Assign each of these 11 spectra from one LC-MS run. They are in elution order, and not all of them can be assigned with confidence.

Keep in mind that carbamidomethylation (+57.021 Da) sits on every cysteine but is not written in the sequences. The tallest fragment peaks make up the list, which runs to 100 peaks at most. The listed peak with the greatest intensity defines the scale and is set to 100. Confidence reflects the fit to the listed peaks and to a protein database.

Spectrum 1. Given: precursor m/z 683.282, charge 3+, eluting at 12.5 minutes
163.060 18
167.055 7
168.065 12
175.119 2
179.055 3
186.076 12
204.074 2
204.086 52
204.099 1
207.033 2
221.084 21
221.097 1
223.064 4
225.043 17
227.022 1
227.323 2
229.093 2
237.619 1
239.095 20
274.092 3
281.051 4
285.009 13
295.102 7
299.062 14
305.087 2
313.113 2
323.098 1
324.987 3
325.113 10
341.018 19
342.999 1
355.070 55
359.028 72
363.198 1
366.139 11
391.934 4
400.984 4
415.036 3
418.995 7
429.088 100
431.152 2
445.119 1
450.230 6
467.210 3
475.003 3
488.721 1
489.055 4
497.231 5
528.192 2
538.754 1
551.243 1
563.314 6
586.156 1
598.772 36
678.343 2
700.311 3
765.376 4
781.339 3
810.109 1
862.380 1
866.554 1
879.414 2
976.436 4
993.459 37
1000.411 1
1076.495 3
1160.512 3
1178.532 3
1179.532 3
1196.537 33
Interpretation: N(+1054.37)NSDISSTR - 0.90
Intensity explained: 34%
Peak labels: 168.065 oxonium HexNAc-2H2O, 175.119 y1, 186.076 oxonium HexNAc-H2O, 204.086 oxonium HexNAc, 229.093 b2, 363.198 y3, 366.139 oxonium HexHexNAc, 431.152 b4, 450.230 y4, 467.210 Y2+++, 497.231 Y0++, 528.192 oxonium Hex2HexNAc, 563.314 y5, 598.772 Y1++, 678.343 y6, 700.311 Y2++, 765.376 y7, 781.339 Y3++, 879.414 y8, 993.459 Y0, 1196.537 Y1

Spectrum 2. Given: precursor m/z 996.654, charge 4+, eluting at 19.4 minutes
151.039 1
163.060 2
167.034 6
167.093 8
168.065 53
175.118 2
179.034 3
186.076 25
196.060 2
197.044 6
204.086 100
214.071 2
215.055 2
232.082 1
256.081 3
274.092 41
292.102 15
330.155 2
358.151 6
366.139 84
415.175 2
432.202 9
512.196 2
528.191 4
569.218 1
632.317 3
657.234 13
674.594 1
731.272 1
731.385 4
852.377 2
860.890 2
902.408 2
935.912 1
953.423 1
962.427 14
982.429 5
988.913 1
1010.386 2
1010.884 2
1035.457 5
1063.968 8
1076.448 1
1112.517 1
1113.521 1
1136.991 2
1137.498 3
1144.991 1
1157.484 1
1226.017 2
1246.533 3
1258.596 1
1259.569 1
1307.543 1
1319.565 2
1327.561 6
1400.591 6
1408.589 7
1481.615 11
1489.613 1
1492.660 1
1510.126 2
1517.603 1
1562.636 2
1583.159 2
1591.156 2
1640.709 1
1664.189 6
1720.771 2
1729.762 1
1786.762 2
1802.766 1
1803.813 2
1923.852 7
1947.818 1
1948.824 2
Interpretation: none found

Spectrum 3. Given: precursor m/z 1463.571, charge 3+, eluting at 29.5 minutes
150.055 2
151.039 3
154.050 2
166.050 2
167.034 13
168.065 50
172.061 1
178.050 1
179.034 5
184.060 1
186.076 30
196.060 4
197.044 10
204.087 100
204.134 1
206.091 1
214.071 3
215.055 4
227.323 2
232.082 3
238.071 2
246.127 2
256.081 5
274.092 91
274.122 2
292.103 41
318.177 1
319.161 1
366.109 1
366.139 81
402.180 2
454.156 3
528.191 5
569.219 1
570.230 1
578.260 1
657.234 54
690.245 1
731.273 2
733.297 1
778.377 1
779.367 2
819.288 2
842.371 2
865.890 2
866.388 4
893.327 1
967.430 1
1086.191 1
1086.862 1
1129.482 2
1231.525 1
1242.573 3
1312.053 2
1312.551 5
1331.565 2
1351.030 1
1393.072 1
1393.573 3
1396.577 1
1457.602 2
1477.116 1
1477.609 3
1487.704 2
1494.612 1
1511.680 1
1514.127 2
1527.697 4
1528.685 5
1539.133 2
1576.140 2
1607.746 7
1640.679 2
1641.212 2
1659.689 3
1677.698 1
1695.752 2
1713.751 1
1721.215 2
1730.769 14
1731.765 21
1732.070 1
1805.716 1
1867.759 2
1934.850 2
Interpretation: CIQAN(+2861.00)YSLMENGK - 0.90
Intensity explained: 77%
Peak labels: 168.065 oxonium HexNAc-2H2O, 186.076 oxonium HexNAc-H2O, 204.087 oxonium HexNAc, 204.134 y2, 246.127 a2, 274.092 oxonium NeuAc-H2O, 274.122 b2, 292.103 oxonium NeuAc, 318.177 y3, 366.139 oxonium HexHexNAc, 402.180 b3, 528.191 oxonium Hex2HexNAc, 570.230 b5-NH3, 578.260 y5, 657.234 oxonium HexHexNAcNeuAc, 733.297 b6-NH3, 778.377 y7, 865.890 Y1++, 967.430 Y2++, 1129.482 Y4++, 1527.697 Y0, 1730.769 Y1, 1731.765 Y1 iso1

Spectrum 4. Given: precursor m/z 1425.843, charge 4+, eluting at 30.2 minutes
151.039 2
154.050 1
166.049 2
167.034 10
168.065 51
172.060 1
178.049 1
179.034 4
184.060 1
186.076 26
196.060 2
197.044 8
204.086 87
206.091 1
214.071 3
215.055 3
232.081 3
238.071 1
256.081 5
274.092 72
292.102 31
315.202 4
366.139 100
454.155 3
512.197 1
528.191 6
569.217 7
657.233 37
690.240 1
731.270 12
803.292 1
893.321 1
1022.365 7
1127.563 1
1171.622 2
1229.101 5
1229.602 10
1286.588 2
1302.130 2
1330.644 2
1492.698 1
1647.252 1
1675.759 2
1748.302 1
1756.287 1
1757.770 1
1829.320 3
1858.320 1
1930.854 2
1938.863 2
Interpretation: not identified

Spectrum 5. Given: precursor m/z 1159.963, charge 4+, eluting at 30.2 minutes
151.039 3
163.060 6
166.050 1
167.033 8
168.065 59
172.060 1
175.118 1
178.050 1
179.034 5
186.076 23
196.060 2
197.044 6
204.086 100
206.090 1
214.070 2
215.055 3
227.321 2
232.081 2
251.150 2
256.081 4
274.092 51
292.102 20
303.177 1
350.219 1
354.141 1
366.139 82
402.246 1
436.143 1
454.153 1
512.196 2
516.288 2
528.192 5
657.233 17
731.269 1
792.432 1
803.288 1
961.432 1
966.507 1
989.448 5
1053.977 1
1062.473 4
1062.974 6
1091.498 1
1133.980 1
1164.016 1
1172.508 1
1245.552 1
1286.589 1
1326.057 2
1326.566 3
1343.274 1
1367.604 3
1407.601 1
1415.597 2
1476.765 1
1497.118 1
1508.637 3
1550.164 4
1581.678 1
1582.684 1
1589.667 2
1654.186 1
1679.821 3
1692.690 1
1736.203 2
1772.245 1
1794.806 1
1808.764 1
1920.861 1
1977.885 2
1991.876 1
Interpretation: QNQCFYNSSYLNVQR, carrying an N-glycan of composition HexNAc5Hex6Fuc1NeuAc2 (+2715.963 Da) at an undetermined site - 0.90
Peak labels: 168.065 oxonium HexNAc-2H2O, 175.118 y1, 186.076 oxonium HexNAc-H2O, 204.086 oxonium HexNAc, 274.092 oxonium NeuAc-H2O, 292.102 oxonium NeuAc, 303.177 y2, 354.141 b3-NH3, 366.139 oxonium HexHexNAc, 402.246 y3, 512.196 oxonium HexHexNAcFuc, 516.288 y4, 528.192 oxonium Hex2HexNAc, 657.233 oxonium HexHexNAcNeuAc, 792.432 y6, 966.507 y8, 1062.473 Y1++, 1062.974 Y1++ iso1, 1164.016 Y2++, 1326.057 Y4++, 1326.566 Y4++ iso1, 1920.861 Y0

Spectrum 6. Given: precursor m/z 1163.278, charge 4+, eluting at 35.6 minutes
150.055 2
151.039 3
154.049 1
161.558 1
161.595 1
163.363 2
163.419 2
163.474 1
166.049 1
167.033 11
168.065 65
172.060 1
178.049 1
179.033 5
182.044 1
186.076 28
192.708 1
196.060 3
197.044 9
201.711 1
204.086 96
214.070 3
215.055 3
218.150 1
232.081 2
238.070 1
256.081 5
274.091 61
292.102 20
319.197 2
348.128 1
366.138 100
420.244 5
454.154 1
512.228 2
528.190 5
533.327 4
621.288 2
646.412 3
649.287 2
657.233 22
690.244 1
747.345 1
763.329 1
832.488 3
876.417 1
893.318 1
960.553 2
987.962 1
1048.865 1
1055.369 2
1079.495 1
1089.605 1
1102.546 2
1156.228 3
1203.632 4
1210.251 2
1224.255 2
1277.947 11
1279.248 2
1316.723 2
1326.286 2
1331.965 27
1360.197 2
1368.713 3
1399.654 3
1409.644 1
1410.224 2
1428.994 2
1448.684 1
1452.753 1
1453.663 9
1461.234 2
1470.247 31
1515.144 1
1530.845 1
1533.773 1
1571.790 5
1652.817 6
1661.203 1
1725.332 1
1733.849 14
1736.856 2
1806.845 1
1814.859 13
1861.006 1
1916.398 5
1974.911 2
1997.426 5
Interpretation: none found

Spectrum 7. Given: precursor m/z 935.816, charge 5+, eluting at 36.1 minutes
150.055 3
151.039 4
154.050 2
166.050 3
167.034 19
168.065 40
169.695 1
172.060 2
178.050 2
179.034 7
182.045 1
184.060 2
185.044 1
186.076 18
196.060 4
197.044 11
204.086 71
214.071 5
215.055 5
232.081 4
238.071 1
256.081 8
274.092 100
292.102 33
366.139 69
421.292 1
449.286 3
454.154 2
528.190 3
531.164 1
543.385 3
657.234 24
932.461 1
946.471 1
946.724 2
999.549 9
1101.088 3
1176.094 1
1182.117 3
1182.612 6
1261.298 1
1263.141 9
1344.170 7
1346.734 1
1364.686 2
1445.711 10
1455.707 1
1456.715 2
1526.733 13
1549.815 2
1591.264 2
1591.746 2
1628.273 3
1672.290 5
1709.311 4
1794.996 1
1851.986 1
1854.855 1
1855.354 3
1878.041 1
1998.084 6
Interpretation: unidentified

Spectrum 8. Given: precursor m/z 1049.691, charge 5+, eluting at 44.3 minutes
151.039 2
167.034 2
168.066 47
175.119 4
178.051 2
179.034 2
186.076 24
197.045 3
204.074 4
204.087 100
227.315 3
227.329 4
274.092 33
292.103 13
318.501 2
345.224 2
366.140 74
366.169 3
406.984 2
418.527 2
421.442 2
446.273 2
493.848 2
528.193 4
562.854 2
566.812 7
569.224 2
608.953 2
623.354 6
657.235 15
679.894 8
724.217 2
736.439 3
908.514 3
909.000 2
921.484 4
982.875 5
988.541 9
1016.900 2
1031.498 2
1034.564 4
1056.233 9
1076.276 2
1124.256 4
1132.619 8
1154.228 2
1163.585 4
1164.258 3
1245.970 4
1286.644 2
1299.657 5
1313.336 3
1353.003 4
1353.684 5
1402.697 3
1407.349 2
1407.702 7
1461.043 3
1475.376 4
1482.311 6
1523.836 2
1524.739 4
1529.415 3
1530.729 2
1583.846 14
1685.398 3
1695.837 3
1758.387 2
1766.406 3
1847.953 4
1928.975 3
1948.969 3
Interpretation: LSLHRPALEDLLLGSEAN(+2278.81)LTCTLTGLR picked at isotope +2 - 0.90
Intensity explained: 75%
Peak labels: 168.066 oxonium HexNAc-2H2O, 175.119 y1, 186.076 oxonium HexNAc-H2O, 204.087 oxonium HexNAc, 274.092 oxonium NeuAc-H2O, 292.103 oxonium NeuAc, 345.224 y3, 366.140 oxonium HexHexNAc, 446.273 y4, 528.193 oxonium Hex2HexNAc, 566.812 b10++, 623.354 b11++, 657.235 oxonium HexHexNAcNeuAc, 679.894 b12++, 736.439 b13++, 908.514 b17++, 921.484 y8, 988.541 Y0+++, 1034.564 y9, 1056.233 Y1+++, 1132.619 b10, 1482.311 Y0++, 1583.846 Y1++, 1685.398 Y2++, 1766.406 Y3++

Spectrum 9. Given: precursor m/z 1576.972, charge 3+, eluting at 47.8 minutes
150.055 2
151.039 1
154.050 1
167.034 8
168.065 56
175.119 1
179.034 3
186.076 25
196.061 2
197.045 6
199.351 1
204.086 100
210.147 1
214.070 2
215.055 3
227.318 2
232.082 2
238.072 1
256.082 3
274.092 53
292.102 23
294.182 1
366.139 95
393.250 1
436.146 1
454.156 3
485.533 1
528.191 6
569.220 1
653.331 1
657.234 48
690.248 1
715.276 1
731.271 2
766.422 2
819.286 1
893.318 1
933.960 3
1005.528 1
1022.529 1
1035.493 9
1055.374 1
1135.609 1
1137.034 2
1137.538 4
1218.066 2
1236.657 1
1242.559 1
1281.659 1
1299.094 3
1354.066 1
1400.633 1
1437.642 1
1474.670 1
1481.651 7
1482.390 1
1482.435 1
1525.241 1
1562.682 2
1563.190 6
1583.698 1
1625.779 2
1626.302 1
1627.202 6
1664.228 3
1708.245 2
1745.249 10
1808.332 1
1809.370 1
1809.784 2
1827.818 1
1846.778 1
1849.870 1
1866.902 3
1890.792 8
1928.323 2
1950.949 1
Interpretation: LGACN(+2861.00)DTLQQLMEVFK picked at isotope +1 - 0.90
Intensity explained: 78%
Peak labels: 168.065 oxonium HexNAc-2H2O, 186.076 oxonium HexNAc-H2O, 204.086 oxonium HexNAc, 274.092 oxonium NeuAc-H2O, 292.102 oxonium NeuAc, 294.182 y2, 366.139 oxonium HexHexNAc, 393.250 y3, 528.191 oxonium Hex2HexNAc, 653.331 y5, 657.234 oxonium HexHexNAcNeuAc, 715.276 b7-NH3, 766.422 y6, 933.960 Y0++, 1022.529 y8, 1035.493 Y1++, 1135.609 y9, 1137.034 Y2++, 1137.538 Y2++ iso1, 1218.066 Y3++, 1236.657 y10, 1299.094 Y4++, 1474.670 b13, 1625.779 y13, 1866.902 Y0

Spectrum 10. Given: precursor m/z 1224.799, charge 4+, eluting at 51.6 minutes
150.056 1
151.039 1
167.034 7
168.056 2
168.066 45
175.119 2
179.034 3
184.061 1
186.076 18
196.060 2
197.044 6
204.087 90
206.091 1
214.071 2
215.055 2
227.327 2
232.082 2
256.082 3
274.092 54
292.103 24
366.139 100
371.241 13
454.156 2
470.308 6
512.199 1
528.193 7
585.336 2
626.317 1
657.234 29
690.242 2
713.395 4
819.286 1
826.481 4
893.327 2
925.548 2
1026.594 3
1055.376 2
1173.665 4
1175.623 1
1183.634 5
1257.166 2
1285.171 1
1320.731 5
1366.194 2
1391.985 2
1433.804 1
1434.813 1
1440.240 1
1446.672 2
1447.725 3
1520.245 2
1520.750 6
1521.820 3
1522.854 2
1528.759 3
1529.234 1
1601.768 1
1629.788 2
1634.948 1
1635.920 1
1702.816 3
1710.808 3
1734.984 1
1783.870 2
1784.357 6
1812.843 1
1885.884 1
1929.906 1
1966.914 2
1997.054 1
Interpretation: VSNQTLSLFFTVLQDVPVR, glycosylated (about 2733 Da of glycan, composition uncertain) - 0.90
Peak labels: 168.066 oxonium HexNAc-2H2O, 175.119 y1, 186.076 oxonium HexNAc-H2O, 204.087 oxonium HexNAc, 274.092 oxonium NeuAc-H2O, 292.103 oxonium NeuAc, 366.139 oxonium HexHexNAc, 371.241 y3, 470.308 y4, 512.199 oxonium HexHexNAcFuc, 528.193 oxonium Hex2HexNAc, 585.336 y5, 626.317 b6-NH3, 657.234 oxonium HexHexNAcNeuAc, 713.395 y6, 826.481 y7, 925.548 y8, 1026.594 y9, 1173.665 y10, 1183.634 Y1++, 1285.171 Y2++, 1320.731 y11, 1366.194 Y3++, 1433.804 y12, 1434.813 y12 iso1, 1734.984 y15

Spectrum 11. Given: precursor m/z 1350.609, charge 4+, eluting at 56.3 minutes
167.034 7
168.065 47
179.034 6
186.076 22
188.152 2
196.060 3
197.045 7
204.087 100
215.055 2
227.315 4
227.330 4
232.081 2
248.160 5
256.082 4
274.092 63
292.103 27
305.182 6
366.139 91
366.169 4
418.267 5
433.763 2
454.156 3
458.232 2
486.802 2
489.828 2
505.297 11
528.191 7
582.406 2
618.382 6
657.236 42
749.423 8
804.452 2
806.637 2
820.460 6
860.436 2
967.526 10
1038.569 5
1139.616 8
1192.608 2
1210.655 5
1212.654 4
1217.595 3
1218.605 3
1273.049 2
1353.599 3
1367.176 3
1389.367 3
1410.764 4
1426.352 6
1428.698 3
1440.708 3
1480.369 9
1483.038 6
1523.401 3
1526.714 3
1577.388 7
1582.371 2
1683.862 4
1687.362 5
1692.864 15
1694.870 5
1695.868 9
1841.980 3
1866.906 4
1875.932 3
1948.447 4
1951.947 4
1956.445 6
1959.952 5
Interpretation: QLAHQSNSTNIFFSPVSIATAFAMLSLGTK with an N-glycan of about 2216 Da, composition not settled, taking the precursor as the M+2 isotope peak - 0.90
Peak labels: 168.065 oxonium HexNAc-2H2O, 186.076 oxonium HexNAc-H2O, 204.087 oxonium HexNAc, 248.160 y2, 305.182 y3, 366.139 oxonium HexHexNAc, 418.267 y4, 505.297 y5, 528.191 oxonium Hex2HexNAc, 618.382 y6, 749.423 y7, 820.460 y8, 967.526 y9, 1038.569 y10, 1139.616 y11, 1210.655 y12, 1410.764 y14, 1692.864 Y1++, 1956.445 Y4++

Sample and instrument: Experimental condition: material: plasma. The proteins were cleaved with trypsin. Method used for fragmentation: HCD.